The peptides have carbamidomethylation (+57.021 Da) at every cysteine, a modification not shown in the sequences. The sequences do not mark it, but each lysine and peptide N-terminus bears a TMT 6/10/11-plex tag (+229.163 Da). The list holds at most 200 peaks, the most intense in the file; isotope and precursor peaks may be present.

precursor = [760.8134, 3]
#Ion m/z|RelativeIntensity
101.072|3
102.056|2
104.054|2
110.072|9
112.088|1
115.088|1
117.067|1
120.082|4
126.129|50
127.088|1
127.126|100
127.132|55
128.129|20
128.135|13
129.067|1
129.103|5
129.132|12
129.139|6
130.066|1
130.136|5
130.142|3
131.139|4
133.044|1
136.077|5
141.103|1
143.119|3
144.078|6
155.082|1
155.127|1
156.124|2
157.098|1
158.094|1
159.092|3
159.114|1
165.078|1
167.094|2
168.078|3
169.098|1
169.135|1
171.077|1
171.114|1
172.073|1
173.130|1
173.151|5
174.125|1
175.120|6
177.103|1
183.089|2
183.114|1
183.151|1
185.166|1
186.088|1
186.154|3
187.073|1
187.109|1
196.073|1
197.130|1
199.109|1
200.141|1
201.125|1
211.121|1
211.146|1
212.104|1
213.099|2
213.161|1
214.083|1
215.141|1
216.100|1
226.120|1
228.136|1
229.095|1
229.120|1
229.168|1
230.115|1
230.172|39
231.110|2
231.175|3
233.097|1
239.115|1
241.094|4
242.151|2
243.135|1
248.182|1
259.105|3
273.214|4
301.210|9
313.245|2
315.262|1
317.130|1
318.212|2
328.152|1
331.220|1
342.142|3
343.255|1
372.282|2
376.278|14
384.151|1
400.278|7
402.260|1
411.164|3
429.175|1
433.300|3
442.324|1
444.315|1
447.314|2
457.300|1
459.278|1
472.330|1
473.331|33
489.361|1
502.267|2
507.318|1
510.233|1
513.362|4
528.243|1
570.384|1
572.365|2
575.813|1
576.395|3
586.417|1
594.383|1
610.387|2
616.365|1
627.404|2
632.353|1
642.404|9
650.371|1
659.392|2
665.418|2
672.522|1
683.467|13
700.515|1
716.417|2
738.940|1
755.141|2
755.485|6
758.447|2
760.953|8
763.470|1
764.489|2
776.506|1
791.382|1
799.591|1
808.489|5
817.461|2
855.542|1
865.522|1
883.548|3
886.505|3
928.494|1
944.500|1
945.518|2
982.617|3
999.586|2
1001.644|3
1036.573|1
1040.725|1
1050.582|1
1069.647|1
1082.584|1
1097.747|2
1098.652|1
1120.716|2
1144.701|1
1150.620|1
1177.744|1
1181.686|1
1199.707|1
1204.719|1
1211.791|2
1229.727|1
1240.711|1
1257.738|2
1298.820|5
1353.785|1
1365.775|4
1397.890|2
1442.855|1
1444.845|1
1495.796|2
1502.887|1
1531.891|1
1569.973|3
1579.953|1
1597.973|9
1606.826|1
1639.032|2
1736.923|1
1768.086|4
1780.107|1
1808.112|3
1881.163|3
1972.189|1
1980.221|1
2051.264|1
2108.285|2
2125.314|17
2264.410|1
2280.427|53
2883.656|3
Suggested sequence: AVLELQVSNGKPLPK
Confidence: 99%
Modifications: only the fixed ones
Theoretical neutral mass: 2279.4185 Da
Error: -0.1 ppm
Explained intensity: 67%
Cleavages seen: 14 of 14
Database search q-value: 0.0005
Order not fixed by the main ion series: none
What each peak is: 376.278 [y1], 473.331 [y2], 586.417 [y3], 683.467 [y4], 1040.725 [y5], 1097.747 [y6], 1211.791 [y7], 1298.820 [y8], 1397.890 [y9], 1639.032 [y11], 1768.086 [y12], 1881.163 [y13], 1980.221 [y14], 301.210 [b1], 400.278 [b2], 513.362 [b3], 642.404 [b4], 755.485 [b5], 883.548 [b6], 982.617 [b7], 1069.647 [b8], 1240.711 [b10], 1597.973 [b11], 1808.112 [b13], 1579.953 [b11-H2O], 273.214 [a1], 372.282 [a2], 1569.973 [a11], 1780.107 [a13], 755.141 [prec-NH3(3+)], 2280.427 [prec], 241.094 [int(SNG-H2O)], 259.105 [int(SNG)], 616.365 [int(SNGK)], 101.072 [Imm-Q], 102.056 [Imm-E], 230.172 [intact tag], 126.129 [reporter ion], 127.126 [reporter ion], 127.132 [reporter ion], 128.129 [reporter ion], 128.135 [reporter ion], 129.132 [reporter ion], 129.139 [reporter ion], 130.136 [reporter ion], 130.142 [reporter ion], 131.139 [reporter ion], 231.175 [intact tag isotope]

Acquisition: Biological source: Cupriavidus necator H16. Sample details: strain: H16; material: cells. Enzymatic digestion was performed using trypsin. Which instrument? Q Exactive. Fragments with a clear isotope pattern were recalculated as singly charged ions.